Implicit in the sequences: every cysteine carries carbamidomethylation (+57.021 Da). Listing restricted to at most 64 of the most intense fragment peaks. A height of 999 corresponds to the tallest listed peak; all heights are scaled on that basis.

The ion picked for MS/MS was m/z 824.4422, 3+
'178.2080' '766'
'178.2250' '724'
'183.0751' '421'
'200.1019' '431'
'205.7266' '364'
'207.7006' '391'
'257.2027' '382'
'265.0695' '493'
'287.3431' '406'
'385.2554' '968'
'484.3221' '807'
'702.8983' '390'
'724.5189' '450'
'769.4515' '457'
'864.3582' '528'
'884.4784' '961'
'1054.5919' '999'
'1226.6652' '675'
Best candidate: AQVDVYTLANAVTAGLDGLDVPLR
ID confidence: 0.90
PTMs: none | Monoisotopic mass: 2470.3068 Da | Intensity explained: 54% | Bond coverage: 7 of 23 | From protein: 4-hydroxy-3-methylbut-2-en-1-yl diphosphate synthase (flavodoxin) (ispG, I7G6W8) | Protein positions: 287-310 | Protein's organism: Mycolicibacterium smegmatis | Order not fixed by the main ion series: A1-Q2, V3-V12, T13-A14, G15-L16, G18-D20, P22-R24
Explained peaks: 1054.5919 y10, 385.2554 y3, 884.4784 y8, 484.3221 y4, 1226.6652 y12, 769.4515 y7, 200.1019 b2, 183.0751 b2-NH3

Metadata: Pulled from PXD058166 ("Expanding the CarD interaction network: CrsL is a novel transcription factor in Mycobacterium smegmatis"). Origin (species): Mycolicibacterium smegmatis. Conditions of this sample: material: cells; genotype: ApeB-FLAG; treatment: anhydrotetracycline induction; dose: 10 ng/mL anhydrotetracycline; time: stationary phase (24 h); medium: Middlebrook 7H9 with 0.2% glycerol and 0.05% Tween 80; extract: anti-FLAG immunoprecipitation eluate. Cleaved with trypsin. How were the spectra acquired? On Orbitrap Fusion Lumos, using HCD.